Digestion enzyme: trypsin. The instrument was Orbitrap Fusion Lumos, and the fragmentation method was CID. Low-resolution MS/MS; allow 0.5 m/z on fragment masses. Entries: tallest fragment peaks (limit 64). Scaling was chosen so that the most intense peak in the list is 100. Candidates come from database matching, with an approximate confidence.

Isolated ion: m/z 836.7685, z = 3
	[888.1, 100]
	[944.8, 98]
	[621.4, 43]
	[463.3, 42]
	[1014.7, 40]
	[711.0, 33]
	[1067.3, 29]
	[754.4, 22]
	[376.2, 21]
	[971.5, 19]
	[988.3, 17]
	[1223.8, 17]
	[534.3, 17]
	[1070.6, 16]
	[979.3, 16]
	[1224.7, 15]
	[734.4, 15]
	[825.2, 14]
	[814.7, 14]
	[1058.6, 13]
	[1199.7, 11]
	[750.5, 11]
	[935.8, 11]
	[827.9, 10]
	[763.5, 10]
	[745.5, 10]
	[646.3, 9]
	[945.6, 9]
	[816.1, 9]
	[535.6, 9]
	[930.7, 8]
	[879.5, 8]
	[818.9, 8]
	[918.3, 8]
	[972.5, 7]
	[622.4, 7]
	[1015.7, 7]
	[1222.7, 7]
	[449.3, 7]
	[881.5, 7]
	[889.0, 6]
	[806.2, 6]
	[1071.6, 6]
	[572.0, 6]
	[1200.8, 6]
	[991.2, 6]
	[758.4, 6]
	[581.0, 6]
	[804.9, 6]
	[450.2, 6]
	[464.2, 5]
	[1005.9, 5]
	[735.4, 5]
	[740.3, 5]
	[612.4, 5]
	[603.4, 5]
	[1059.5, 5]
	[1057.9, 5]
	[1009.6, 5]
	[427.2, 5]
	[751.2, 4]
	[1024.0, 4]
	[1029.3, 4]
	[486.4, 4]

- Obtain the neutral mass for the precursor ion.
  The calculation (m/z − 1.00728) × 3 returns 2507.284 Da.

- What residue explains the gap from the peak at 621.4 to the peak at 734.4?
  The distance between the peaks is 113.0, which fits the residue mass of leucine or isoleucine (L/I), 113.1.

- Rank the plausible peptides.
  {"[+229.1629]-GEDNINVVEGNEQFISASK[+229.1629]": "99%"}

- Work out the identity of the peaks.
  376.2 -> y(1), 463.3 -> y(2), 464.2 -> y(2)+i, 534.3 -> y(3), 603.4 -> y(4)-H2O, 621.4 -> y(4), 622.4 -> y(4)+i, 646.3 -> y(10)-H2O^2, 711.0 -> y(11)-H2O^2, 734.4 -> y(5), 735.4 -> y(5)+i, 740.3 -> b(5)-H2O, 750.5 -> b(12)^2, 758.4 -> b(5), 814.7 -> b(13)^2, 818.9 -> y(13)^2, 881.5 -> y(6), 888.1 -> b(14)^2, 944.8 -> b(15)^2, 971.5 -> b(7), 972.5 -> b(7)+i, 979.3 -> b(16)-H2O^2, 988.3 -> b(16)^2, 1009.6 -> y(7), 1014.7 -> b(17)-H2O^2, 1067.3 -> b(18)^2, 1070.6 -> b(8), 1071.6 -> b(8)+i, 1199.7 -> b(9), 1200.8 -> b(9)+i

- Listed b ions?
  b5, b7, b8, b9, b12, b13, b14, b15, b16 and b18.

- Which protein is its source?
  Serine protease 1 (PRSS1, P00760, Bos taurus), residues 74 to 92.